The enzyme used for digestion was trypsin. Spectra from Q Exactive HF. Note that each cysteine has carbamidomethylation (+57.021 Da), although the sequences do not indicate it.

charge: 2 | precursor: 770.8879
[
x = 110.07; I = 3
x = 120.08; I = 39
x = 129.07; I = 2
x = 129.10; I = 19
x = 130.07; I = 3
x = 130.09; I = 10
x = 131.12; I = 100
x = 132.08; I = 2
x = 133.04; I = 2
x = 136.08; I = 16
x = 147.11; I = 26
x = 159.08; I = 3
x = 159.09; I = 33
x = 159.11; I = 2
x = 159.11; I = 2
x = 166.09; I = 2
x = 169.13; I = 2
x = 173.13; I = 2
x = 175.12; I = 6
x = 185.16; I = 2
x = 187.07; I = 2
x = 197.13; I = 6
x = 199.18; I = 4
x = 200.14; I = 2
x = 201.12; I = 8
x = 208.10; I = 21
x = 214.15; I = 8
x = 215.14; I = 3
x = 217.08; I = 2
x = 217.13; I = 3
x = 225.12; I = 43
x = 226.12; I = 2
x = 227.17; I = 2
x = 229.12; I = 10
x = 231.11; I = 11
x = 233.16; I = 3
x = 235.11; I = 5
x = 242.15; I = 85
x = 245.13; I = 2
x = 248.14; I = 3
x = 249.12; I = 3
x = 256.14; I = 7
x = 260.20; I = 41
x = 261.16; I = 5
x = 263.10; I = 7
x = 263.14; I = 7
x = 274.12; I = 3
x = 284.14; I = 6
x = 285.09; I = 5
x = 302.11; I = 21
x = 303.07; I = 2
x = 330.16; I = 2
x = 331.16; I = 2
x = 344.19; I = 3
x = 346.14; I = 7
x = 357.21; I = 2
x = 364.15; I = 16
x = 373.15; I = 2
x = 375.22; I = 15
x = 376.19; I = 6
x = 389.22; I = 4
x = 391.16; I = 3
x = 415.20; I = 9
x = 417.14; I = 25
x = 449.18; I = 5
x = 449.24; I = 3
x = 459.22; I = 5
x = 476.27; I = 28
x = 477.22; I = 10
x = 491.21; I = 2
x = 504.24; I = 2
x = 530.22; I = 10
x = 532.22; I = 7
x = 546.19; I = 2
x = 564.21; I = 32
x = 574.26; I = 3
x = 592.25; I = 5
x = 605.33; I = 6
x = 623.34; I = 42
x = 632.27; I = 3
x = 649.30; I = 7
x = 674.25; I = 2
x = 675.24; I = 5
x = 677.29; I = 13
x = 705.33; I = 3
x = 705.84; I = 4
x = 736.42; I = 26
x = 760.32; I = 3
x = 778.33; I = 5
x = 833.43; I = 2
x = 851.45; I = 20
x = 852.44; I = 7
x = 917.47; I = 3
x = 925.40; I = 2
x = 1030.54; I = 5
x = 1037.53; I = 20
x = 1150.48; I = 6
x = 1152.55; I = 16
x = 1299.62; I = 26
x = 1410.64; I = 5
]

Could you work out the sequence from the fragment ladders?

The precursor at m/z 770.8879 with charge 2+ has a neutral mass of 1539.761 Da.

With water plus a proton (19.018) as the starting point, the y ladder from the C-terminus reads:
y1 147.11: +128.09 = K
y2 260.20: +113.09 = L/I
y3 375.22: +115.02 = D
y4 476.27: +101.05 = T
y5 623.34: +147.07 = F
y6 736.42: +113.08 = L/I
y7 851.45: +115.03 = D
y8 1037.53: +186.08 = W
y9 1152.55: +115.02 = D
y10 1299.62: +147.07 = F
From the last y ion to the intact peptide (MH+): 241.15 = tentatively L/I + Q, order unknown

b-ion ladder, read starting at the N-terminus, from a single proton (1.007):
b2 242.15: +241.14 = tentatively L/I + Q, order unknown
b3 389.22: +147.07 = F
b4 504.24: +115.02 = D

From these steps alone: <241.14>FDWDLFTDLK. Any L could be I.

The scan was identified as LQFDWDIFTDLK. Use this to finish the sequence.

LQ weighs 241.143, for the gap of 241.14.
Whole peptide: calculated 1539.761 Da, measured 1539.761.

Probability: 0.99
Peak assignments:
147.11 → y_1 +K
260.20 → y_2 +L
375.22 → y_3 +D
476.27 → y_4 +T
623.34 → y_5 +F
736.42 → y_6 +I
851.45 → y_7 +D
1037.53 → y_8 +W
1152.55 → y_9 +D
1299.62 → y_10 +F
242.15 → b_2 +LQ
389.22 → b_3 +F
504.24 → b_4 +D
129.10 → y_1-H2O
130.09 → y_1-NH3
357.21 → y_3-H2O
605.33 → y_5-H2O
833.43 → y_7-H2O
1410.64 → y_11-NH3
705.33 → y_11-H2O++
225.12 → b_2-NH3
214.15 → a_2
201.12 → internal DI-CO
217.08 → internal TD
229.12 → internal DI
231.11 → internal FT-H2O
233.16 → internal IF-CO
235.11 → internal FD-CO
249.12 → internal FT
261.16 → internal IF
263.10 → internal FD
274.12 → internal DW-CO
302.11 → internal DW
330.16 → internal TDL
346.14 → internal FTD-H2O
364.15 → internal FTD
376.19 → internal DIF
391.16 → internal QFD
415.20 → internal WDI
417.14 → internal DWD
449.18 → internal FDW
564.21 → internal FDWD
120.08 → imm. F
159.09 → imm. W